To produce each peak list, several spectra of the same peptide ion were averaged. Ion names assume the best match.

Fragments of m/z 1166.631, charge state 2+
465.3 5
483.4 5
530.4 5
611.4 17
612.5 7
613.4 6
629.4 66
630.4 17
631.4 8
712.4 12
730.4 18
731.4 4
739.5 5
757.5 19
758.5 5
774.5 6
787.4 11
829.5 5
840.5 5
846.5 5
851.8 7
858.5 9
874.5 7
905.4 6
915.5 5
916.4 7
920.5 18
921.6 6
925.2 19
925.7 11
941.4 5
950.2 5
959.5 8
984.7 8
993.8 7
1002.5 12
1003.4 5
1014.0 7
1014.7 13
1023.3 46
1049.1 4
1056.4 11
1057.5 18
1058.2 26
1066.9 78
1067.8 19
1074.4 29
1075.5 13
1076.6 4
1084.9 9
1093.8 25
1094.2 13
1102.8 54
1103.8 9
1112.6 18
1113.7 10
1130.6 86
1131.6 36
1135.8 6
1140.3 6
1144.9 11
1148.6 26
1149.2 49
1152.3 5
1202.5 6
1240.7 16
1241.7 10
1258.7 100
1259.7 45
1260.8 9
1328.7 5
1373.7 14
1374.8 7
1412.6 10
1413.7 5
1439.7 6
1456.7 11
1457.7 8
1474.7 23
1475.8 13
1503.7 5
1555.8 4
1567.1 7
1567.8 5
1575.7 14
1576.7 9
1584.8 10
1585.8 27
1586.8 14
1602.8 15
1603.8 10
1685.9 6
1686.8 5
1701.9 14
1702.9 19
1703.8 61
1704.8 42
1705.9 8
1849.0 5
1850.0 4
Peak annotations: {"629.4": "y6+", "757.5": "y7+ +K", "920.5": "y8+ +Y", "1130.6": "y10+ +PI", "1258.7": "y11+ +K", "1373.7": "y12+ +D", "1474.7": "y13+ +T", "1602.8": "y14+ +Q", "1701.9": "y15+ +V", "1849.0": "y16+ +F", "925.2": "y16++", "1023.3": "y18++ +PV", "1066.9": "y19++ +S", "730.4": "b7+", "858.5": "b8+ +Q", "959.5": "b9+ +T", "1074.4": "b10+ +D", "1202.5": "b11+ +K", "1412.6": "b13+ +PI", "1575.7": "b14+ +Y", "1703.8": "b15+ +K", "1093.8": "b20++", "611.4": "y6-H2O+", "739.5": "y7-H2O+", "1112.6": "y10-H2O+", "1240.7": "y11-H2O+", "1456.7": "y13-H2O+", "1584.8": "y14-H2O+", "1585.8": "y14-NH3+", "712.4": "b7-H2O+", "840.5": "b8-H2O+", "941.4": "b9-H2O+", "1056.4": "b10-H2O+", "1685.9": "b15-H2O+", "1057.5": "b10-NH3+ or y19-H2O++", "612.5": "y6-H2O+ isotope", "630.4": "y6+ isotope", "731.4": "b7+ isotope", "758.5": "y7+ isotope", "921.6": "y8+ isotope", "1075.5": "b10+ isotope", "1113.7": "y10-H2O+ isotope", "1131.6": "y10+ isotope", "1241.7": "y11-H2O+ isotope", "1259.7": "y11+ isotope", "1374.8": "y12+ isotope", "1413.7": "b13+ isotope", "1457.7": "y13-H2O+ isotope", "1475.8": "y13+ isotope", "1576.7": "b14+ isotope", "1586.8": "y14-NH3+ isotope", "1603.8": "y14+ isotope", "1704.8": "b15+ isotope", "1850.0": "y16+ isotope"}
Top hit: AESPVFVQTDKPIYKPGQTVK 99%
Chemical formula: C107H170N26O32
Calculated monoisotopic mass: 2331.2474 Da
Share of listed intensity explained: 70%
Protein: Alpha-1-macroglobulin (A1m, Q63041)
Residues the ladder does not order: A1-E2, P4-V5, P12-I13, P16-V20

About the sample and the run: Taxon: Rattus norvegicus. Precursor fragmentation: CID. Fragment m/z values are accurate only to about 0.5.